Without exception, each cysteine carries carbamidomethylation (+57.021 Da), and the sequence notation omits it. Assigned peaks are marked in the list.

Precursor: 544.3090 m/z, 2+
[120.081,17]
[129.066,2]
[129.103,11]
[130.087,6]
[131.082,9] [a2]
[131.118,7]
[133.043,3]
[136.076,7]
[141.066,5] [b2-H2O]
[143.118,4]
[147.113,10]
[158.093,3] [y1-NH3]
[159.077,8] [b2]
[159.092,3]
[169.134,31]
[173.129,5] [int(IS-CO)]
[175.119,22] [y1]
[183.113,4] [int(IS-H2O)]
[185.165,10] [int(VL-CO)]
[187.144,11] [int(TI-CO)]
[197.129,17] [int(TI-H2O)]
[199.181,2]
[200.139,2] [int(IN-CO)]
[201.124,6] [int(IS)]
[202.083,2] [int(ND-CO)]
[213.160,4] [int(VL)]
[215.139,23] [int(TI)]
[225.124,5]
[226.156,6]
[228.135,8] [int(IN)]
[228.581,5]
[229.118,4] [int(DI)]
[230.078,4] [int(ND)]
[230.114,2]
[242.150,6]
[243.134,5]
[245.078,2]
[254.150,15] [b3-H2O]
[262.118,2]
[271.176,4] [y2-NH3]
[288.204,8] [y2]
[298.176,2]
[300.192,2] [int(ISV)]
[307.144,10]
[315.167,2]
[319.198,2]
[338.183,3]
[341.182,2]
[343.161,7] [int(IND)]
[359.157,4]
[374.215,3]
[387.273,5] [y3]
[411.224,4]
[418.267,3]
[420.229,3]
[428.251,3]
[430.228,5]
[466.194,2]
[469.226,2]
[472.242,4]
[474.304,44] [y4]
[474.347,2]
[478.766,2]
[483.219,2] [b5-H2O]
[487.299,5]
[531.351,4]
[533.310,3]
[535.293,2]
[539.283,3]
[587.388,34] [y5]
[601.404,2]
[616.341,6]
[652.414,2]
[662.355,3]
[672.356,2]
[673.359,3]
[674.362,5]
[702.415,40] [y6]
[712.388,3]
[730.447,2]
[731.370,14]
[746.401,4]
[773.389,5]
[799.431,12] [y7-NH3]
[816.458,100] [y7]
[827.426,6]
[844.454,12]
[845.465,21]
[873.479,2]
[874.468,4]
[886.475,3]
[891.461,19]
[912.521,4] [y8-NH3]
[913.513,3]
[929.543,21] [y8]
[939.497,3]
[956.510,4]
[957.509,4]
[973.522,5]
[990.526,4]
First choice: GTINDISVLR (0.99)
Calculated mass: 1086.6033 Da
Share of listed intensity explained: 56%
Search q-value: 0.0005

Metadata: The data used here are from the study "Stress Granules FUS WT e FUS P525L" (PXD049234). Organism: Homo sapiens. Protein cleavage by trypsin. The spectra come from Orbitrap Exploris 480, and fragmentation was by HCD.